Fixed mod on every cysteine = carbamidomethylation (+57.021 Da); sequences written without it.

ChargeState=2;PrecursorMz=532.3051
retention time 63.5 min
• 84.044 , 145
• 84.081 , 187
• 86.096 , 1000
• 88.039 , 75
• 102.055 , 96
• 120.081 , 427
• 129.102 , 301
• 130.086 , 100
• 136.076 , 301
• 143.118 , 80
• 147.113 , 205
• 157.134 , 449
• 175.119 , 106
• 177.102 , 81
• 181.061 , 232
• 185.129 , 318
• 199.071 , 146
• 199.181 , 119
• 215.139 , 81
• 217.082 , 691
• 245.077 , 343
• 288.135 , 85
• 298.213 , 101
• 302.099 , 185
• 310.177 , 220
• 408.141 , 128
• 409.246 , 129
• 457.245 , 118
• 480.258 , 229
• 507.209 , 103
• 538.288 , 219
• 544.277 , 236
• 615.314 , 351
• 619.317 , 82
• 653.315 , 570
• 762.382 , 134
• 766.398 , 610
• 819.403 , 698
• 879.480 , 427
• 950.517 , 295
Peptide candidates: {"IAILN(deam)EYVK": "almost certain"}
Modified residues: deamidation on N5
Chemical formula: C50H82N10O15
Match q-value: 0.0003
Species: Pisum sativum
Measured neutral mass: 1062.596 Da
Fragment assignments: y1 at 147.113 | y3 at 409.246 | y4 at 538.288 | y5 at 653.315 | y6 at 766.398 | y7 at 879.480 | y8 at 950.517 | b2 at 185.129 | b3 at 298.213 | y1-18 at 129.102 | y1-17 at 130.086 | a2 at 157.134 | internal N(deam)E-28 at 217.082 | internal N(deam)E at 245.077 | internal N(deam)EY at 408.141 | internal N(deam)EYV at 507.209 | immonium E-18 at 84.044 | immonium K-17 at 84.081 | immonium L/I at 86.096 | immonium E at 102.055 | immonium Y at 136.076

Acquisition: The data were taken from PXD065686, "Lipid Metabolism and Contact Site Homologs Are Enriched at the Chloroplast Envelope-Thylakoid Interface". Source species: Lathyrus oleraceus. Recorded for this sample: material: chloroplast membrane fraction; extract: sucrose gradient membrane fraction, in-gel tryptic digest. The digest was prepared with trypsin. Measurements were performed with Orbitrap Eclipse as the instrument.